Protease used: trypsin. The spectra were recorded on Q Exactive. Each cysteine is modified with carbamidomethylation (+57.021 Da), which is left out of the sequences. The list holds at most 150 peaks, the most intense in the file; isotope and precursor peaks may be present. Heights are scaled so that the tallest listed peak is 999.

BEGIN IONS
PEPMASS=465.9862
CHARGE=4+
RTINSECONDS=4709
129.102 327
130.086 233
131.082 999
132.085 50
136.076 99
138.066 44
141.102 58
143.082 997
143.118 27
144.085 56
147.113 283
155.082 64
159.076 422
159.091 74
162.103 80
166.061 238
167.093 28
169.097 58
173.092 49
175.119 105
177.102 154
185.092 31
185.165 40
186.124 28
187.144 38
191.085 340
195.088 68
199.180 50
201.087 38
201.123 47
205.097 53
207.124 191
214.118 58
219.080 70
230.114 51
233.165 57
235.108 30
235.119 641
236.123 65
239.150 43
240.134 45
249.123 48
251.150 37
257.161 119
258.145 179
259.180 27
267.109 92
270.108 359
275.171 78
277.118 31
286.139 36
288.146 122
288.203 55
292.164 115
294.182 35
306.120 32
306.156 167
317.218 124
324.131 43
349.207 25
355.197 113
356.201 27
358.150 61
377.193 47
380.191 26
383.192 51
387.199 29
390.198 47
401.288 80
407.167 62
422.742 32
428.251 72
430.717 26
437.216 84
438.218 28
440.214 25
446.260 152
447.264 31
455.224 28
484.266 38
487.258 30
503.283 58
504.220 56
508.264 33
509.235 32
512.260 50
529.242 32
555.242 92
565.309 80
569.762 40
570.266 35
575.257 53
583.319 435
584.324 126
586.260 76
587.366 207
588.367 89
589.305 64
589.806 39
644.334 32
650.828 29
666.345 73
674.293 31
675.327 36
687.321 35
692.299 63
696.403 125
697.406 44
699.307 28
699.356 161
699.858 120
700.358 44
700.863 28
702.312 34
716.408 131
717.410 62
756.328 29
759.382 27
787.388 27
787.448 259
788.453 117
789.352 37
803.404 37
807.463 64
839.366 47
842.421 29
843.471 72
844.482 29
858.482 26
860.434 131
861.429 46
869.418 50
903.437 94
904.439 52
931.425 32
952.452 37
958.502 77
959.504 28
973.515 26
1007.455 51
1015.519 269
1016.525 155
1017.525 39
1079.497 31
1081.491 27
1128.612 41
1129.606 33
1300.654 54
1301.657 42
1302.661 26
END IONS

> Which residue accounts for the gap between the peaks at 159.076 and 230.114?
For a gap of 71.038, the match is alanine (A), with residue mass 71.037.

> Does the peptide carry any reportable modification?
None to report.

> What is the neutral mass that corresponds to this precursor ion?
It comes to 1859.916 Da, via (m/z − 1.00728) × 4.

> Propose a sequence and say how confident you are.
SAAPHPGDIGDFIHEGLK
Chance of being right: 99%
Other candidates: none close

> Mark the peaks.
mz,ion
147.113,y1
317.218,y3
446.260,y4
583.319,y5
292.164,y5++
696.403,y6
843.471,y7
958.502,y8
1015.519,y9
508.264,y9++
1128.612,y10
1300.654,y12
650.828,y12++
699.356,y13++
512.260,y14+++
159.076,b2
230.114,b3
903.437,b10
129.102,y1-H2O
130.086,y1-NH3
428.251,y4-H2O
565.309,y5-H2O
131.082,a2
240.134,AAP internal
270.108,PGD internal
286.139,GDI internal
306.120,HEG-H2O internal
306.156,APH internal
324.131,HEG internal
377.193,AAPH internal
380.191,IHE internal
383.192,PGDI internal
407.167,HPGD internal
437.216,IHEG internal
440.214,PGDIG internal
504.220,PHPGD internal
555.242,PGDIGD internal
132.085,a2 iso1
438.218,IHEG internal iso1
447.264,y4 iso1
584.324,y5 iso1
697.406,y6 iso1
699.858,y13++ iso1
700.358,y13++ iso2
700.863,y13++ iso3
844.482,y7 iso1
904.439,b10 iso1
959.504,y8 iso1
1016.525,y9 iso1
1017.525,y9 iso2
1129.606,y10 iso1
1301.657,y12 iso1
1302.661,y12 iso2

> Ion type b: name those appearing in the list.
b2, b3 and b10.